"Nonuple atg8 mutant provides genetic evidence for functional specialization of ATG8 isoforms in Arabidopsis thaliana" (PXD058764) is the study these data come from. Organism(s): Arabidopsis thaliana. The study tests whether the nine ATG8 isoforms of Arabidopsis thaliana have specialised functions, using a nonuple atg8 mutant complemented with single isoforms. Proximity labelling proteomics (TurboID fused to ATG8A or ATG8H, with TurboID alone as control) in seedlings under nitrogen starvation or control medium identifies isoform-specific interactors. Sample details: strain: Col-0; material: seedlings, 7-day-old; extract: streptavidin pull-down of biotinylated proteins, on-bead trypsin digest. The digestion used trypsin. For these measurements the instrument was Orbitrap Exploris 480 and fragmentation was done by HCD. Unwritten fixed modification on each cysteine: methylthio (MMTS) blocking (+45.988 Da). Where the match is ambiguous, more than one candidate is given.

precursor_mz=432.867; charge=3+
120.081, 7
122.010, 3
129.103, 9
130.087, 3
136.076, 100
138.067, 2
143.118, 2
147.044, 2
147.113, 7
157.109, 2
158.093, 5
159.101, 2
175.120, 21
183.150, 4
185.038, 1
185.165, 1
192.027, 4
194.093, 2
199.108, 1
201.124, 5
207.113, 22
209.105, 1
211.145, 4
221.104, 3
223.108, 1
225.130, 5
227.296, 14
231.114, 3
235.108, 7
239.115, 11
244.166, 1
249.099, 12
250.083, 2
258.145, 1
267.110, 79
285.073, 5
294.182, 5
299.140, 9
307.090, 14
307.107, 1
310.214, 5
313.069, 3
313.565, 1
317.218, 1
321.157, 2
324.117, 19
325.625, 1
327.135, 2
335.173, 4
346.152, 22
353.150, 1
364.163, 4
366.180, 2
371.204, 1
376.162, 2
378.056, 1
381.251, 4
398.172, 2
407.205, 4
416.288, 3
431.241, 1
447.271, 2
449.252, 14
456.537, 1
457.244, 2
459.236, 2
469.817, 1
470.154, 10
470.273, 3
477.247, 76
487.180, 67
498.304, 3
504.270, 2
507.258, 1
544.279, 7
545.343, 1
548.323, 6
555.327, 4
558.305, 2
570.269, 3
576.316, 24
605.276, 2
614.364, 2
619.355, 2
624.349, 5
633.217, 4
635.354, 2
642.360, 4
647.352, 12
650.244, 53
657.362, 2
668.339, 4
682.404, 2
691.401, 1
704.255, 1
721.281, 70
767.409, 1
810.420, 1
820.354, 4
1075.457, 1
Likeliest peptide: HEPLVAYYCR, confident
Formula: C58H85N15O15S2
Theoretical neutral mass: 1295.5791 Da
Bonds covered: 8 of 9
Precursor neutral mass: 1295.579 Da
Ion assignments:
mz,ion
136.076,immonium Y
267.110,b2
477.247,b4
721.281,y5
487.180,y3
650.244,y4
576.316,b5
207.113,internal-AY-CO
346.152,b3-H2O
175.120,y1
324.117,y2
449.252,a4
307.090,y2-NH3
647.352,b6
249.099,b2-H2O
239.115,a2
470.154,y3-NH3
299.140,internal-YY-CO
235.108,internal-AY
548.323,a5
285.073,internal-YC-CO
310.214,internal-PLV
158.093,y1-NH3
183.150,internal-PL-CO
820.354,y6
211.145,internal-PL
364.163,b3
381.251,internal-PLVA
633.217,y4-NH3
313.069,internal-YC
327.135,internal-YY
619.355,a6
459.236,b4-H2O
558.305,b5-H2O
398.172,internal-AYY
157.109,y1-H2O
325.625,y4^2+
810.420,b7
704.255,y5-NH3